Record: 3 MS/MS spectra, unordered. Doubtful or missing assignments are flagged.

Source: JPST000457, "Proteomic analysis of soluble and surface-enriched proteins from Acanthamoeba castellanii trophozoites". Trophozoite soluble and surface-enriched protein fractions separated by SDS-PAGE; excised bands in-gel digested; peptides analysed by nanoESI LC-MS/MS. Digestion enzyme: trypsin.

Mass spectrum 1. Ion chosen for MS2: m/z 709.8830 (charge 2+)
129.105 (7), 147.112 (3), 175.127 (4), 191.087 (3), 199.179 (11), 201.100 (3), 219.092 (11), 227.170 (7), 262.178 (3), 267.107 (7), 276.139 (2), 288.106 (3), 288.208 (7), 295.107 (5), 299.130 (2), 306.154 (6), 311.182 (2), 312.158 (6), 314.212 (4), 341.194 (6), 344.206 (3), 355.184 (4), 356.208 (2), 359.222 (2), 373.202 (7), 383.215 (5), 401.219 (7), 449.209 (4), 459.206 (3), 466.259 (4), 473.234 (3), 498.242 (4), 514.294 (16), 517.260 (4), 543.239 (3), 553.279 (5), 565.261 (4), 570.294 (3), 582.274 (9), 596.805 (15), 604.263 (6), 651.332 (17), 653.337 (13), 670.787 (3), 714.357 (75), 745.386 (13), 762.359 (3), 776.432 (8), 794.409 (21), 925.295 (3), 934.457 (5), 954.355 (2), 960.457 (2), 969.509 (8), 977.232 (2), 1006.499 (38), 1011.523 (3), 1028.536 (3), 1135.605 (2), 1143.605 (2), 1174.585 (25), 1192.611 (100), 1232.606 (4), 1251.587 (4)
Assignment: IISSIEQKEE(+14.02)TK
Probability: 70%
Matched peaks: y10 at 1192.61, y10-H2O at 1174.59, y10++ at 596.81, y11++ at 653.34, a2 at 199.18, y6 at 776.43, y3-H2O at 373.20, b2 at 227.17, y1-H2O at 129.11, b4-H2O at 383.22, y9++ at 553.28, b3 at 314.21, b9 at 1028.54, b9-NH3 at 1011.52, y1 at 147.11

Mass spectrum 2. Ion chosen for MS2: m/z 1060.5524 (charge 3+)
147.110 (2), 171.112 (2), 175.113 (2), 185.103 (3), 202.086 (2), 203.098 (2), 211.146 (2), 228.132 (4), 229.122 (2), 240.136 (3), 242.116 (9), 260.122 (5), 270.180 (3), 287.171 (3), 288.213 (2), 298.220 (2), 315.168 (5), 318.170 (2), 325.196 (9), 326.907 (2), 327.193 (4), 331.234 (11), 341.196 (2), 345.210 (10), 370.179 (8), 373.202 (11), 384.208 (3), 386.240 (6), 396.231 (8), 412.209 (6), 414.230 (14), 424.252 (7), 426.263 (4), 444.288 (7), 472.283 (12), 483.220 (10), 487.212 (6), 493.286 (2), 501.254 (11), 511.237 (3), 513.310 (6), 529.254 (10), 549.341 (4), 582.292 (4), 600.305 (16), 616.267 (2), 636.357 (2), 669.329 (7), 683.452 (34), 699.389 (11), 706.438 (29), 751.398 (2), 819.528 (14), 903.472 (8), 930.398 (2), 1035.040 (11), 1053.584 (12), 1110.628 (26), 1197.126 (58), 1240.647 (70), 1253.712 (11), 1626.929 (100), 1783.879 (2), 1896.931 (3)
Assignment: TTGIVLDSGDGVTHTVPIYE(+14.02)GYALPHAILR
Probability: 40%
Matched peaks: y14 at 1626.93, y23++ at 1240.65, y22++ at 1197.13, y6 at 706.44, y10 at 1110.63, y7 at 819.53, y9 at 1053.58, b5 at 472.28, b4 at 373.20, y11 at 1253.71, y6-NH3++ at 345.21, b3-H2O at 242.12, b3 at 260.12, int. GIV at 270.18, y1 at 175.11, y2 at 288.21, b2 at 203.10, int. PI at 211.15, int. GI at 171.11

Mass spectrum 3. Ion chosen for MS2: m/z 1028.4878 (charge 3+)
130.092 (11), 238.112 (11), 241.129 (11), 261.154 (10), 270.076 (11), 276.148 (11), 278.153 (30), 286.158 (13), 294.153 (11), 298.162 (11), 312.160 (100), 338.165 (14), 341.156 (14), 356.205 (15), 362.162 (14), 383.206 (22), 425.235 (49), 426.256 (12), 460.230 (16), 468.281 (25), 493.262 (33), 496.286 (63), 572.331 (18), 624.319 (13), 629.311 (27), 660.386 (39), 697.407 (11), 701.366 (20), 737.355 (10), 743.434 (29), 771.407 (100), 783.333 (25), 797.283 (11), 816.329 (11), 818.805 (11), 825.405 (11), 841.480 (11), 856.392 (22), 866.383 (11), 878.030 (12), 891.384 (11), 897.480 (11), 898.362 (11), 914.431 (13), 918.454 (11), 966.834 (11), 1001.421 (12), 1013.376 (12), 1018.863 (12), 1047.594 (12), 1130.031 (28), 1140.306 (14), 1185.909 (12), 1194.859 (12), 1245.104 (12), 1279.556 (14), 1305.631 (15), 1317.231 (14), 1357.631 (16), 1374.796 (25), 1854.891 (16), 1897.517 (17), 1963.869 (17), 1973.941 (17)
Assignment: APE(+14.02)ALFQPSFLGMESAGIHETTYNSIMK
Probability: 40%
Matched peaks: b7 at 771.41, b3 at 312.16, b5 at 496.29, y2 at 278.15, a5 at 468.28, y7 at 856.39, b4 at 383.21, y18-H2O at 1963.87, int. FQPS at 460.23, b3-H2O at 294.15, y1-NH3 at 130.09, y6-H2O at 737.36